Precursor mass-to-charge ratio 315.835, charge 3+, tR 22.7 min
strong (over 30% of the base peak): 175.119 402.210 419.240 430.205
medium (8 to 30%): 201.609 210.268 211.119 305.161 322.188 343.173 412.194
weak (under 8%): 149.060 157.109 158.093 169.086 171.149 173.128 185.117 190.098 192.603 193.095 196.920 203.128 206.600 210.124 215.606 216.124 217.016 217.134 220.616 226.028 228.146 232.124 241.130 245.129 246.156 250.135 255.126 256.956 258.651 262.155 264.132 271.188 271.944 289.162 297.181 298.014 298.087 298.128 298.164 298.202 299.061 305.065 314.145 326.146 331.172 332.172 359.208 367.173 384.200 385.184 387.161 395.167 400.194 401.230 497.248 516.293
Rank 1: ARDSPPFR
P(correct): 0.99
Modifications: none
Explained intensity: 82%
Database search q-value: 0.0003
Protein: Complement factor H (Cfh, P06909)
Location: 1213-1220
Protein's organism: Mus musculus
Observed mass: 944.483 Da
Stretches of unproven order: A1-R2
Peaks accounted for: y(1)-H2O (157.109); y(1)-NH3 (158.093); y(1) (175.119); y(3)-NH3²⁺ (201.609); b(4)-H2O²⁺ (206.600); y(3)²⁺ (210.124); b(2)-NH3 (211.119); b(4)²⁺ (215.606); internal PF-CO (217.134); b(2) (228.146); internal PF (245.129); y(4)-NH3²⁺ (250.135); b(5)-H2O²⁺ (255.126); y(4)²⁺ (258.651); b(5)²⁺ (264.132); y(2)-NH3 (305.161); y(2) (322.188); b(3)-NH3 (326.146); b(3) (343.173); y(3)-H2O (401.230); y(3)-NH3 (402.210); b(4)-H2O (412.194); y(3) (419.240); b(4) (430.205); y(4) (516.293)

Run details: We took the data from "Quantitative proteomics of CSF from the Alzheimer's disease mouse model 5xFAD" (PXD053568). Sample: Mus musculus. Experimental condition: material: cerebrospinal fluid. Enzymatic digestion was performed using trypsin. Mass spectrometer Q Exactive HF, fragmentation HCD.